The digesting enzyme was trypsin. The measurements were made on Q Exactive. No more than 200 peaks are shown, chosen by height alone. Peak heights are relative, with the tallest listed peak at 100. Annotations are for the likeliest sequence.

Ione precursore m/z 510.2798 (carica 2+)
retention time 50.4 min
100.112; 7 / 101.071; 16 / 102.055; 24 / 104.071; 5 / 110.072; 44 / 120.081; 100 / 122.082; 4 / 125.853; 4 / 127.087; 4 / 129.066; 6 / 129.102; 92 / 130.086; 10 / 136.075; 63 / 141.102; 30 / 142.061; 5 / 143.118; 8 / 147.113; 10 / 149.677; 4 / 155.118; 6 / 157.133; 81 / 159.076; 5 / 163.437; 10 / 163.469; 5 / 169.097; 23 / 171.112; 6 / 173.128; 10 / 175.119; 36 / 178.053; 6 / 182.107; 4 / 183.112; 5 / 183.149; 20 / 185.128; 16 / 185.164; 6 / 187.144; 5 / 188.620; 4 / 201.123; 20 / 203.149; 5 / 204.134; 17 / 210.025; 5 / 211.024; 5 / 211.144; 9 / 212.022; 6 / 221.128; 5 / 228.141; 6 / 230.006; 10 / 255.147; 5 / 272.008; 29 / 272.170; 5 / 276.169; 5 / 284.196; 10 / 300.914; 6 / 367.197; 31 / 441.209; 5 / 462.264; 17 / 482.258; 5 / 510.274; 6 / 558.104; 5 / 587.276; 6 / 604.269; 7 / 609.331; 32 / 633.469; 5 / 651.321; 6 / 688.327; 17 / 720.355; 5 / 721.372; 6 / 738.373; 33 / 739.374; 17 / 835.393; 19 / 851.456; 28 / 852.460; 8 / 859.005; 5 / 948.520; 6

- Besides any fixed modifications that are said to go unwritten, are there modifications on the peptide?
  No modifications to list.

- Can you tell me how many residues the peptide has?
  Length: 9 residues.

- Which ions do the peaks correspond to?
  175.119: y1, 462.264: y4, 609.331: y5, 738.373: y6, 851.456: y7, 169.097: b2, 141.102: a2, 510.274: parent^2, 102.055: Imm-E, 120.081: Imm-F, 739.374: y6 13C, 852.460: y7 13C

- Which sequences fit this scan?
  APLEFVTSR 99%
Likely also present: AIFTGYYGK/2 at m/z 510.27, with 147.113: y1, 185.128: b2, 204.134: y2, 367.197: y3, 587.276: y5, 688.327: y6, 835.393: y7